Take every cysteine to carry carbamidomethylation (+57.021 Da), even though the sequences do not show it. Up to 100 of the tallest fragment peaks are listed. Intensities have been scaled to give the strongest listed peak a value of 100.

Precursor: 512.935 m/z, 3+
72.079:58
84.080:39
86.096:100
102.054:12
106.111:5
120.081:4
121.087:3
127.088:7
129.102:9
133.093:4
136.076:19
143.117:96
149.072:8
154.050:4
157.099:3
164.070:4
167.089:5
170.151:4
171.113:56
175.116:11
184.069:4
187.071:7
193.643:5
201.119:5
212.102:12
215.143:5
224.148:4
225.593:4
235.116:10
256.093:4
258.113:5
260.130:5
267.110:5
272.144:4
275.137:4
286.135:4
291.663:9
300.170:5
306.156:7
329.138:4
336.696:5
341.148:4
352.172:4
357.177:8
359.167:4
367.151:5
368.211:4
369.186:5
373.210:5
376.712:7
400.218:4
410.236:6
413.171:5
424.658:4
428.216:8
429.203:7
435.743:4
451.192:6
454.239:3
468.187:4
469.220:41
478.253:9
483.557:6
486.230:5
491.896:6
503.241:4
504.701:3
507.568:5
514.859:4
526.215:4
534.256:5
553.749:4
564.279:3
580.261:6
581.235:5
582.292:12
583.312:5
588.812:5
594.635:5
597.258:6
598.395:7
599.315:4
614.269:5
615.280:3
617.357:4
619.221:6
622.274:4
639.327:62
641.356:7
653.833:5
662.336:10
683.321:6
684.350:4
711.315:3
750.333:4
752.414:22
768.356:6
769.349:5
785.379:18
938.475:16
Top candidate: AVEGAK(+43.01)GELGIYMR
Probability: 0.90
Chemical formula: C66H109N19O21S
Monoisotopic mass: 1535.7766 Da
Matched intensity: 60%
Cleavages seen: 10 of 13
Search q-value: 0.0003
Organism: Haloferax mediterranei
Order taken from the database: A1-V2, E3-G4, G7-E8
Fragment ions:
  72.079 imm V
  86.096 imm L/I
  102.054 imm E
  136.076 imm Y
  143.117 a2
  171.113 b2
  175.116 y1
  187.071 internal EG
  235.116 y3^2+
  291.663 y4^2+
  306.156 y2
  357.177 b4
  376.712 y6^2+
  400.218 a5
  428.216 b5
  469.220 y3
  478.253 b10^2+
  582.292 b6-17
  599.315 b6
  639.327 y5
  752.414 y6
  768.356 b8-17
  785.379 b8
  938.475 y8

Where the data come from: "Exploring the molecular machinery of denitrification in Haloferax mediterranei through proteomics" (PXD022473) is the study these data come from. Source organism: Haloferax mediterranei ATCC 33500. Sample details: strain: R-4 (ATCC 33500); material: membrane fraction (detergent micelles); genotype: wild type; treatment: anaerobic with 50 mM nitrate (denitrifying); time: 6 days anaerobic incubation; medium: 20% salt water with 0.5% yeast extract; extract: Triton X-100 solubilised membrane proteins; method: reversed-phase peptide LC, positive ESI QTOF, Auto MS/MS. Proteins were cut into peptides with trypsin. How were the ions fragmented? By CID.